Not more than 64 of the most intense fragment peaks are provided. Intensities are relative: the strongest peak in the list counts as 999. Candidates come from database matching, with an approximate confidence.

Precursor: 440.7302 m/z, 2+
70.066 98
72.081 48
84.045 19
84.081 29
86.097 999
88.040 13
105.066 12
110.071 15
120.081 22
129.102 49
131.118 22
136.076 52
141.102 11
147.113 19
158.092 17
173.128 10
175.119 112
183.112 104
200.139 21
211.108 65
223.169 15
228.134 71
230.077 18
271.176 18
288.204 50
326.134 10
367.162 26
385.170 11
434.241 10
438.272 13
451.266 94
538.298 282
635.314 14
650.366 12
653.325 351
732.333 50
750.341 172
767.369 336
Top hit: LNDSYLR (99%)
Molecular formula: C38H61N11O13
Theoretical neutral mass: 879.4450 Da
Precursor error: +0.9 ppm
Bonds covered: 6 of 6
Residues whose order the peaks leave open: none
Assignments:
86.097	Imm-L/I
88.040	Imm-D
136.076	Imm-Y
158.092	y1-NH3
175.119	y1
200.139	a2
211.108	b2-NH3
228.134	b2
230.077	internal ND
271.176	y2-NH3
288.204	y2
326.134	b3-NH3
434.241	y3-NH3
451.266	y3
538.298	y4
635.314	y5-H2O
653.325	y5
750.341	y6-NH3
767.369	y6

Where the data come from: The sample material stems from Flavobacterium johnsoniae. The sample: strain: CJ1827 (streptomycin-resistant derivative of ATCC 17061); material: cell lysate; medium: Casitone Yeast Extract (CYE); extract: anti-GFP co-immunoprecipitation after DSSO cross-linking. enzyme=trypsin. Acquisition was done on Q Exactive Plus. The software merged each recognised isotope cluster into one peak at charge 1.